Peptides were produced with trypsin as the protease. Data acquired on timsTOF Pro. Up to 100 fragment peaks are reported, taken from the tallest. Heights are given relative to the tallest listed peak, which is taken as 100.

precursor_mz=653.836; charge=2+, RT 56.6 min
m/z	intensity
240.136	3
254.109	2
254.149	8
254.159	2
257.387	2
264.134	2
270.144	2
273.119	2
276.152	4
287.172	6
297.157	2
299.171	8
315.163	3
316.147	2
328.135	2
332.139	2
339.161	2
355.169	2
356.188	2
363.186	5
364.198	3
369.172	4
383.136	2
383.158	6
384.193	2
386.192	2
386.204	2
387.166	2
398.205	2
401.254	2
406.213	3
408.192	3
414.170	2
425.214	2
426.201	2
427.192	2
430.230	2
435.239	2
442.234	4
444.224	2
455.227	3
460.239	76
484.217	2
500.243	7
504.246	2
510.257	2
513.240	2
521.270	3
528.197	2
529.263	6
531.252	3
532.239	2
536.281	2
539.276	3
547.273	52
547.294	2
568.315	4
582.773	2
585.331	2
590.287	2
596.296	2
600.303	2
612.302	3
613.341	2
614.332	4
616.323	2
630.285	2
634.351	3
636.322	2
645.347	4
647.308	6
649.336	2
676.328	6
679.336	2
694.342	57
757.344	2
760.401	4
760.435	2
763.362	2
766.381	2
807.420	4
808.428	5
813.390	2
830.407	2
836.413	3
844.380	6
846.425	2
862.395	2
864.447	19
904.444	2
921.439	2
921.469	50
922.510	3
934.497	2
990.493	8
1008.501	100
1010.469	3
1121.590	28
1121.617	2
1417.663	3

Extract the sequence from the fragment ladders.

Precursor (2+) at m/z 653.836: neutral mass 1305.657 Da.

From the C-terminus, the y series, with water plus one proton (19.018) as its origin:
y2 276.152: +257.134 = a gap, perhaps A + W, or E + K, or R + T
y3 363.186: +87.034 = S
y4 460.239: +97.053 = P
y5 547.273: +87.034 = S
y6 694.342: +147.069 = F
y7 807.420: +113.078 = L/I
y8 864.447: +57.027 = G
y9 921.469: +57.022 = G
y10 1008.501: +87.032 = S
y11 1121.590: +113.089 = L/I
From the end of the y ladder to the whole peptide (MH+): 185.07 = a gap, perhaps A + N, or G + Q

b series read N-terminus first; origin at a proton (1.007):
b 299.171: +298.164 = unidentified residues
b 386.204: +87.033 = S
b 500.243: +114.039 = perhaps N, or G + G
b 613.341: +113.098 = L/I
b 760.401: +147.060 = F

Partial sequence: {185.07}LSGGLFSPS{257.134}. Read L as L or I.

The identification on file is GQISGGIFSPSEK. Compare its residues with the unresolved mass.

- GQ: calculated 185.080, observed 185.07
- EK: calculated 257.138, observed 257.134
The peptide's calculated mass is 1305.656 Da.

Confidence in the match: 99%
Peaks accounted for: 276.152 is y2+; 363.186 is y3+; 460.239 is y4+; 547.273 is y5+; 694.342 is y6+; 807.420 is y7+; 864.447 is y8+; 921.469 is y9+; 1008.501 is y10+; 1121.590 is y11+; 299.171 is b3+; 386.204 is b4+; 500.243 is b6+; 613.341 is b7+; 760.401 is b8+; 442.234 is y4-H2O+; 529.263 is y5-H2O+; 676.328 is y6-H2O+; 339.161 is y6-NH3++; 846.425 is y8-H2O+; 904.444 is y9-NH3+; 990.493 is y10-H2O+; 616.323 is y12-H2O++; 369.172 is b4-NH3+; 425.214 is b5-H2O+; 426.201 is b5-NH3+; 596.296 is b7-NH3+; 830.407 is b9-NH3+